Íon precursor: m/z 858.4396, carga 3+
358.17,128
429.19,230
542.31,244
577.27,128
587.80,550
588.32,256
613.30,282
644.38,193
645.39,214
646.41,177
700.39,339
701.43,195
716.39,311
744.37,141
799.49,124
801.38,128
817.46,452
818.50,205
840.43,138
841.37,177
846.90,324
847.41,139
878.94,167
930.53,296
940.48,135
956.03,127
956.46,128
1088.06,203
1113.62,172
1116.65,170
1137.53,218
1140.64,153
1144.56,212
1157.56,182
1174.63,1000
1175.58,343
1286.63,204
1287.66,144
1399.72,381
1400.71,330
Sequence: IELSSAQQTDVNLPFITADQTGPK
Confidence: fairly high
Molecular formula: C112H181N29O40 | Calculated mass: 2572.3021 Da | Error: -2.0 ppm | Order not fixed by the main ion series: I1-N12, P14-F15, D19-T21, G22-K24
What each peak is:
y11+ 1174.63
y11++ 587.80
y8+ 817.46
b13+ 1399.72
y11+ iso1 1175.58
b13++ 700.39
b13+ iso1 1400.71
y7+ 716.39
y9+ 930.53
b21++ 1137.53
y6+ 645.39
y8+ iso1 818.50
b12+ 1286.63
b16++ 878.94
b8-NH3+ 840.43
b9-H2O+ 940.48
b18-H2O++ 956.03
y15-H2O++ or y8-H2O+ 799.49

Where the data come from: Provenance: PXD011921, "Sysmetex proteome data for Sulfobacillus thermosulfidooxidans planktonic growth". Sample details: organism: Sulfobacillus thermosulfidooxidans; strain: DSM 9293; genome: GCF_900176145.1; material: planktonic cells. Digestion protease: trypsin. These spectra were measured on LTQ Orbitrap Elite. Expect fragment mass errors of up to 0.5 m/z.